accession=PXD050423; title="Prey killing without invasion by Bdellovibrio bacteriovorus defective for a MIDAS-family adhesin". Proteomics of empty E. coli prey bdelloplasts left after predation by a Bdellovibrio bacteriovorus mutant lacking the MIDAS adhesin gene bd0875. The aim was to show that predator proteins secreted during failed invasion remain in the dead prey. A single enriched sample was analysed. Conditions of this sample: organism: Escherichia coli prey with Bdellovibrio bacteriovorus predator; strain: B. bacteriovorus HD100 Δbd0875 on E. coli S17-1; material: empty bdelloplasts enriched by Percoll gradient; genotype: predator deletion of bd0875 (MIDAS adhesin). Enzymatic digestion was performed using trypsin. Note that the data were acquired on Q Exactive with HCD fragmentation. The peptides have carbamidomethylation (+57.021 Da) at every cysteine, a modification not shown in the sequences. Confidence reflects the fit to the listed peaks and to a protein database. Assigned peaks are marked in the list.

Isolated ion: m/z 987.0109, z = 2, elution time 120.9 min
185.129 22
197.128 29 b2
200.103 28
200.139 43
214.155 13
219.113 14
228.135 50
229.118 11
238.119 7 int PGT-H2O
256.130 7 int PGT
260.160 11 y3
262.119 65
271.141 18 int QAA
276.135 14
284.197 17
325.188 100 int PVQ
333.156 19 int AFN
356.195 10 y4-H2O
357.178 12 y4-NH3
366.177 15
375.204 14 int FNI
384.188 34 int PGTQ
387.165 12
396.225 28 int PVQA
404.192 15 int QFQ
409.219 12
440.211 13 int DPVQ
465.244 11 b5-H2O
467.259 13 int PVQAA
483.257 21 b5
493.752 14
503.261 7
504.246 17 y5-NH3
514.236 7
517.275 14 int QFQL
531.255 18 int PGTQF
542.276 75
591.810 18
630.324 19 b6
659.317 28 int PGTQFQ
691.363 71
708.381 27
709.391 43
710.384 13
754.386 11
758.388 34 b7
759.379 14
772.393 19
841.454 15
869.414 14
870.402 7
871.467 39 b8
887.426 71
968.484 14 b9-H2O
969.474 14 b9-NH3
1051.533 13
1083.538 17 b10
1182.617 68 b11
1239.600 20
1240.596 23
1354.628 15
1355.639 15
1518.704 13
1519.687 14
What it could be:
  VPGTQFQLDPVQAAFNIGA (90%)
PTMs: none; Elemental formula: C90H137N23O27; Theoretical neutral mass: 1972.0054 Da; Error: +0.9 ppm; Intensity explained: 43%; Observed mass: 1972.007 Da; Residues whose order the peaks leave open: V1-P2, G3-Q5, D9-P10, Q12-N16, I17-A19